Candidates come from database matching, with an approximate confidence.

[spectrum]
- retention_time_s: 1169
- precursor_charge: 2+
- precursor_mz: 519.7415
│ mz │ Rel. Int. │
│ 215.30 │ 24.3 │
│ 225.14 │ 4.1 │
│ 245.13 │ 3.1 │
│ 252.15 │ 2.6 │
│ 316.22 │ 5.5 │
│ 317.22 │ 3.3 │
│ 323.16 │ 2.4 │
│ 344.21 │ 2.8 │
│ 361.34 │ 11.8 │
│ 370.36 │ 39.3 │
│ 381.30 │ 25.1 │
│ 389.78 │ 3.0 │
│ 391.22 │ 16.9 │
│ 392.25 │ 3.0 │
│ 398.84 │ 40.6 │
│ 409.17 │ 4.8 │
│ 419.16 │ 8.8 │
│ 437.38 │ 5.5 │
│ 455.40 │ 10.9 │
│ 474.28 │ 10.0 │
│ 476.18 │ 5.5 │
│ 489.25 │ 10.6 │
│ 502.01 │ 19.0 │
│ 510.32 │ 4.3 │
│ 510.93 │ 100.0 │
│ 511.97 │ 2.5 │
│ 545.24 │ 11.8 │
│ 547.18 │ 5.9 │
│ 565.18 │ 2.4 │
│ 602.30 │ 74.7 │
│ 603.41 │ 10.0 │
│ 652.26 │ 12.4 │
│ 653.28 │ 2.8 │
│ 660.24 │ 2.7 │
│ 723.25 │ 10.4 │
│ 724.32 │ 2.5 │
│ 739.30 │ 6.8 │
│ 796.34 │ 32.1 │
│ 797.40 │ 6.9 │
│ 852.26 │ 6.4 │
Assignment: ADEAYGDAVK
Chance of being right: 0.99
Calculated monoisotopic mass: 1037.4666 Da
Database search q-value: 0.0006
From protein: Phosphoglycerate kinase (pgk, P40924)
Location: 91-100
Protein's organism: Bacillus subtilis
Measured neutral mass: 1037.468 Da
Residues the ladder does not order: A1-D2, G6-K10
Interpreted peaks: 245.13 = y5++ | 316.22 = b3 | 489.25 = y5 | 510.93 = precursor-H2O++ | 652.26 = y6 | 653.28 = y6 isotope | 723.25 = y7 | 724.32 = y7 isotope | 852.26 = y8

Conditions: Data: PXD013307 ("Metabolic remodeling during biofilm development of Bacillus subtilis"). Sample source (organism): Bacillus subtilis subsp. subtilis NCIB 3610 = ATCC 6051 = DSM 10. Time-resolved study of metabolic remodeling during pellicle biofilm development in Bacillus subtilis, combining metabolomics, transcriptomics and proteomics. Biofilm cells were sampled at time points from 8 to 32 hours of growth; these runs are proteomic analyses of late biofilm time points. The sample: strain: NCIB 3610; material: pellicle biofilm cells; time: 32 h. Digest: trypsin. Precursors were fragmented using HCD. Expect fragment mass errors of up to 0.5 m/z.